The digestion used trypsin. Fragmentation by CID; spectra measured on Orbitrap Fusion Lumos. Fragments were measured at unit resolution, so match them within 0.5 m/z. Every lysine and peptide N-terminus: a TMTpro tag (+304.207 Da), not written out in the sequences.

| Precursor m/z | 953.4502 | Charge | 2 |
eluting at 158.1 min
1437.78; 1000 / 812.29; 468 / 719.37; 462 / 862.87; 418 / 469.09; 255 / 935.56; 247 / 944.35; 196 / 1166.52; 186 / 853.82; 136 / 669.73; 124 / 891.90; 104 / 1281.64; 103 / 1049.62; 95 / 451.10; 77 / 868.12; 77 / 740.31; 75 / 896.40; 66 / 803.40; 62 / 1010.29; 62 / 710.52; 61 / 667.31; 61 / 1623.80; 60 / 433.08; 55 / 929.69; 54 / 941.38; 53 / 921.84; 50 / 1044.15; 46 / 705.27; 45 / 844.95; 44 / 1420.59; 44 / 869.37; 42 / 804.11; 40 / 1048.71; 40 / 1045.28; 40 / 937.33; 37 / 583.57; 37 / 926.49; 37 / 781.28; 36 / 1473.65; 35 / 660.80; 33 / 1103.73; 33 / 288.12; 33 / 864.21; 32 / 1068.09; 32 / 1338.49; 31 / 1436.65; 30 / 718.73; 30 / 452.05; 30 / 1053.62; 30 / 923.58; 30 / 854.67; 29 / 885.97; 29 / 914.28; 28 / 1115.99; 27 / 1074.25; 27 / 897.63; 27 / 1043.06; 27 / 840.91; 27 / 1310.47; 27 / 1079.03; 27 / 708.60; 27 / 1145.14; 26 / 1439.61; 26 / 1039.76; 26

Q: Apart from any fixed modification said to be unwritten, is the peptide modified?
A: Modifications to report: none.

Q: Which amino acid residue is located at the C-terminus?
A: Tyrosine [Y].

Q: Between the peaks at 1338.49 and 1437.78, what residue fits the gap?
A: Subtraction gives 99.29, which matches the residue mass of valine (V) (99.07).

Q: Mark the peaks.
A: 469.09 y3, 740.31 y6, 1310.47 y12, 1473.65 y13, 433.08 b1, 667.31 b3, 781.28 b4, 1166.52 b8, 1281.64 b9, 1338.49 b10, 1437.78 b11, 1623.80 b12, 451.10 y3-H2O, 1049.62 b7-H2O, 1420.59 b11-NH3, 944.35 precursor-H2O^2, 452.05 y3-H2O iso1

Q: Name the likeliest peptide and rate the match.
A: QYANDNGVDGVWTY, 99%

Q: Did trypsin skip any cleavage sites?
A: Count: 0.

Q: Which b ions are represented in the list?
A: b1, b3, b4, b8, b9, b10, b11 and b12.

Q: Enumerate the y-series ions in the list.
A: y3, y6, y12 and y13.